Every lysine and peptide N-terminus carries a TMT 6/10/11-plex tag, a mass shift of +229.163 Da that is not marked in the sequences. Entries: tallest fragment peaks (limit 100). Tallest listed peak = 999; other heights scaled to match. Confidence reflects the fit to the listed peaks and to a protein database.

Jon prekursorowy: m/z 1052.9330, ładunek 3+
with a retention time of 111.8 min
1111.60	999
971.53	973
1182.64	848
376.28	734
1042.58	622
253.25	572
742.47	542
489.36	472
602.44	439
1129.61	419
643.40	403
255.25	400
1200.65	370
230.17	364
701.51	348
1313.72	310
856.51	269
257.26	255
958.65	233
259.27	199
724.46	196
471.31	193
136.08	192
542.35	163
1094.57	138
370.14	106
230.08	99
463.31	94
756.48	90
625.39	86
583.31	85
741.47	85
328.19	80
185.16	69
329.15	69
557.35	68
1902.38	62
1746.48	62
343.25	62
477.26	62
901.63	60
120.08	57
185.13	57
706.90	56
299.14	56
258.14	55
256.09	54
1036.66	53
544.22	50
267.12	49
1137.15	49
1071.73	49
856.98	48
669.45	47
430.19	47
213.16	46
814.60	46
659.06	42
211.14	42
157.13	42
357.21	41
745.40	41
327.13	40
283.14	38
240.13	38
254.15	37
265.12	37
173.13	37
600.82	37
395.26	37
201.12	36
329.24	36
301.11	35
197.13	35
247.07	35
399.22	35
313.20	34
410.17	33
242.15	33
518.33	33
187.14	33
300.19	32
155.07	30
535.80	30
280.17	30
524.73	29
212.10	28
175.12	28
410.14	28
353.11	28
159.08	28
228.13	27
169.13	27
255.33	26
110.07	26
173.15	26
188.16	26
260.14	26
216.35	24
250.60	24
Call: LQATVNDASALVDMYYTIGSLVLIK (firm, 99%)
Modified residues: only the fixed ones
Elemental formula: C138[13C]8H240N30[15N]2O42S
Error: +6.8 ppm
Observed mass: 3155.777 Da
Residues whose order the peaks leave open: V12-T17
Ion assignments: 136.08 imm Y; 157.13 AL-CO internal; 159.08 AS internal; 173.13 TV-CO internal; 185.13 AL internal; 185.16 LV-CO internal; 201.12 TV internal; 213.16 LV internal; 230.08 ND internal; 230.17 tag ion; 240.13 IGS-H2O internal; 247.07 DM internal; 258.14 IGS internal; 265.12 YT internal; 299.14 YY-CO internal; 300.19 SLV internal; 301.11 NDA internal; 327.13 YY internal; 328.19 LVD internal; 329.15 VND internal; 343.25 b1; 357.21 GSLV internal; 376.28 y1; 399.22 ALVD internal; 410.14 DMY internal; 430.19 TVND internal; 471.31 b2; 489.36 y2; 542.35 b3; 602.44 y3; 625.39 b4-H2O; 643.40 b4; 701.51 y4; 724.46 b5-H2O; 742.47 b5; 814.60 y5; 856.51 b6; 901.63 y6; 958.65 y7; 971.53 b7; 1042.58 b8; 1071.73 y8; 1111.60 b9-H2O; 1129.61 b9; 1182.64 b10-H2O; 1200.65 b10; 1313.72 b11

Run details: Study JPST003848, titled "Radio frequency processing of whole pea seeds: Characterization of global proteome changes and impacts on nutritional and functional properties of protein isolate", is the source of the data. The sample analysed here came from Lathyrus oleraceus subsp. oleraceus. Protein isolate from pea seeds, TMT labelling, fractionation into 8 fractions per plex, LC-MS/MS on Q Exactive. Conditions of this sample: material: seed protein isolate. Protease used: trypsin. Measured on Q Exactive.